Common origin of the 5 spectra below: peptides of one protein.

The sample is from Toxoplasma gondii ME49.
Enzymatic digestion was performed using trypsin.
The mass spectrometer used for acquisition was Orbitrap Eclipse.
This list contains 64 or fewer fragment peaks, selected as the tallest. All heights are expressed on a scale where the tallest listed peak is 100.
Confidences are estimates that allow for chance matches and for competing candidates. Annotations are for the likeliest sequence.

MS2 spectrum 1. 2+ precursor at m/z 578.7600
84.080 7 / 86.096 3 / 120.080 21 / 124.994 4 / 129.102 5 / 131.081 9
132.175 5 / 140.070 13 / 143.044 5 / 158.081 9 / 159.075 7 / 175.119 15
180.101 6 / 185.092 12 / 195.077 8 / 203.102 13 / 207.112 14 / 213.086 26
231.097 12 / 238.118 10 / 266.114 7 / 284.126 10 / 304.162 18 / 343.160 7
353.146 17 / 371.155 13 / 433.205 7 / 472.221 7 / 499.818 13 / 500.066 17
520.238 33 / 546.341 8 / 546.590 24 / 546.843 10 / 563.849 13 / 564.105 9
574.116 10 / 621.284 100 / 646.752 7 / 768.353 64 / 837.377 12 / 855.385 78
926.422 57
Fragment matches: 175.12 is y1 +R, 304.16 is y2 +E, 433.21 is y3 +E, 520.24 is y4 +S, 621.28 is y5 +T, 768.35 is y6 +F, 855.39 is y7 +S, 926.42 is y8 +A, 231.10 is b2 +ET, 837.38 is y7-H2O, 213.09 is b2-H2O, 284.13 is b3-H2O, 371.16 is b4-H2O, 203.10 is a2, 131.08 is AS-CO internal, 159.08 is AS internal, 120.08 is Imm-F
Candidate peptides:
- ETASFTSEER [99%]

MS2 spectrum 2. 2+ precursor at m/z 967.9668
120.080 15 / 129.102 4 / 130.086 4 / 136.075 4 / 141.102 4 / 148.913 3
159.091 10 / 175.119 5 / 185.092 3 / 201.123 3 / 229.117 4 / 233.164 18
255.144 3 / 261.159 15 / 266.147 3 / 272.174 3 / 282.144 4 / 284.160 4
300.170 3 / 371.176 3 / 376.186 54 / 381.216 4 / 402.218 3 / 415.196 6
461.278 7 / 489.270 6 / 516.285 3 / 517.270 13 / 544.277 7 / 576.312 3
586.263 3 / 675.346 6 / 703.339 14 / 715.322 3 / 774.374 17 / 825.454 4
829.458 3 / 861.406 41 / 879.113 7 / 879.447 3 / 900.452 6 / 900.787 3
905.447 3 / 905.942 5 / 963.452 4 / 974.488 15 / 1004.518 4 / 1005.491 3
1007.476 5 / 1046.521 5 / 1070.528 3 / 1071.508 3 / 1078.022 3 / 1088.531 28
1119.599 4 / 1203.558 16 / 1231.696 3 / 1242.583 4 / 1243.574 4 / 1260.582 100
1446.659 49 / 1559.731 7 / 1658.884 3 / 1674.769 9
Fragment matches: 175.12 is y1 +R, 272.17 is y2 +P, 517.27 is y5 +STG, 703.34 is y7 +GE, 774.37 is y8 +A, 861.41 is y9 +S, 974.49 is y10 +L, 1088.53 is y11 +N, 1203.56 is y12 +D, 1260.58 is y13 +G, 1446.66 is y14 +W, 1559.73 is y15 +L, 1674.77 is y16 +D, 261.16 is b2 +FL, 376.19 is b3 +D, 489.27 is b4 +L, 675.35 is b5 +W, 255.14 is y2-NH3, 1070.53 is y11-H2O, 1071.51 is y11-NH3, 715.32 is y14-NH3++, 233.16 is a2, 461.28 is a4, 201.12 is LS internal, 229.12 is LD internal, 300.17 is LW internal, 415.20 is DLW internal, 120.08 is Imm-F, 159.09 is Imm-W
Candidate peptides:
- FLDLWGDNLSAGESTGPR [99%]

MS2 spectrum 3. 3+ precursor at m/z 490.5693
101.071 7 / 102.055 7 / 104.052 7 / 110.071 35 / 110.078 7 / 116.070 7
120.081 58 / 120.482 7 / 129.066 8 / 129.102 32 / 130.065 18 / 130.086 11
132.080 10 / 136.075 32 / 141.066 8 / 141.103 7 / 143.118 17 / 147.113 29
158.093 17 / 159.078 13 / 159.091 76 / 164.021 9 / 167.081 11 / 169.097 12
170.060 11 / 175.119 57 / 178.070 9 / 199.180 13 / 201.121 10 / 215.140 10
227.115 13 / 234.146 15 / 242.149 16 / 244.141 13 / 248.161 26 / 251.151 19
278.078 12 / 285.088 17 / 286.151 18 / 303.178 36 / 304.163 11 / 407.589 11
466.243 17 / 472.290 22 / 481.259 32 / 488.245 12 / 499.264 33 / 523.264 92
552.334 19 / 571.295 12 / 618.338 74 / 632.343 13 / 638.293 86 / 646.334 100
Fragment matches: 175.12 is y1 +R, 303.18 is y3 +GA, 466.24 is y4 +Y, 523.26 is y5 +G, 638.29 is y6 +D, 244.14 is b2 +SR, 499.26 is b5 +PAS, 646.33 is b6 +F, 158.09 is y1-NH3, 286.15 is y3-NH3, 227.12 is b2-NH3, 618.34 is a6, 101.07 is GA-CO internal, 129.07 is GA internal, 141.07 is AS-H2O internal, 141.10 is PA-CO internal, 159.08 is AS internal, 169.10 is PA internal, 120.08 is Imm-F, 136.08 is Imm-Y, 159.09 is Imm-W
Candidate peptides:
- SRPASFWDGYGAR [99%]

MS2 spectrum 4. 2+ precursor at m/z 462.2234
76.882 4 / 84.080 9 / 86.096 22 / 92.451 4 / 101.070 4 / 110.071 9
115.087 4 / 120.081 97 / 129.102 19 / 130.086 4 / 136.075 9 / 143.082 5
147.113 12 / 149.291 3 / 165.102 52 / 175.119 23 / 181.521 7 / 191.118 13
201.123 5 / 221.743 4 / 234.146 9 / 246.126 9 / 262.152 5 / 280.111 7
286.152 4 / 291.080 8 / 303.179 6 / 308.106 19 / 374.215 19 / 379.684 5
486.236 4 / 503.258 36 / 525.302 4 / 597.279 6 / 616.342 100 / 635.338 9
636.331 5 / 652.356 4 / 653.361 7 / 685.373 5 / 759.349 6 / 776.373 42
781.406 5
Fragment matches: 175.12 is y1 +R, 303.18 is y2 +Q, 374.22 is y3 +A, 503.26 is y4 +E, 616.34 is y5 +L, 776.37 is y6 +C[Carbamidomethyl], 308.11 is b2 +FC[Carbamidomethyl], 286.15 is y2-NH3, 486.24 is y4-NH3, 759.35 is y6-NH3, 379.68 is y6-H2O++, 280.11 is a2, 86.10 is Imm-L/I, 101.07 is Imm-Q, 120.08 is Imm-F
Candidate peptides:
- FC[Carbamidomethyl]LEAQR [99%]

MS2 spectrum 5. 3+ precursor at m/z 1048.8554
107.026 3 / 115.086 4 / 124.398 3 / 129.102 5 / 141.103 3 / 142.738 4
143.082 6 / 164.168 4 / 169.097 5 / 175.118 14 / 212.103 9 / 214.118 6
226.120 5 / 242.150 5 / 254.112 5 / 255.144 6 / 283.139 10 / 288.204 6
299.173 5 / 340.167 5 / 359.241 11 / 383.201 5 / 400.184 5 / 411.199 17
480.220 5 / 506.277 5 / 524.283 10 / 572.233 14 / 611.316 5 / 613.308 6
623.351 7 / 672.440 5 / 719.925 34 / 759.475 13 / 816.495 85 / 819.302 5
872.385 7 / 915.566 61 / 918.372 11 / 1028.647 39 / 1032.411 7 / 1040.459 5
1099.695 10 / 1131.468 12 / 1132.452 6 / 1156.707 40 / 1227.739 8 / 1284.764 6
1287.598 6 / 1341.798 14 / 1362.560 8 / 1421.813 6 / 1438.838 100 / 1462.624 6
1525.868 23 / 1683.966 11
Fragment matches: 175.12 is y1 +R, 288.20 is y2 +L, 359.24 is y3 +A, 672.44 is y6 +SLL, 759.48 is y7 +S, 816.50 is y8 +G, 915.57 is y9 +V, 1028.65 is y10 +L, 1099.70 is y11 +A, 1156.71 is y12 +G, 1227.74 is y13 +A, 1284.76 is y14 +G, 1341.80 is y15 +G, 1438.84 is y16 +P, 719.93 is y16++, 1525.87 is y17 +S, 143.08 is b2 +AA, 214.12 is b3 +A, 872.39 is b11, 1032.41 is b12 +C[Carbamidomethyl], 1131.47 is b13 +V, 1362.56 is b16 +SSG, 1421.81 is y16-NH3, 115.09 is a2, 141.10 is AP-CO internal, 169.10 is AP internal, 212.10 is PGG internal, 242.15 is GAL internal, 283.14 is PGGA internal, 400.18 is PSSGA internal, 411.20 is PGGAGA internal
Candidate peptides:
- AAAPSSGAGDSC[Carbamidomethyl]VSSGVSASPGGAGALVGSSLLALR [99%]

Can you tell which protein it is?
AP2 domain transcription factor AP2XI-2 (AP2XI2, A0A125YJB8).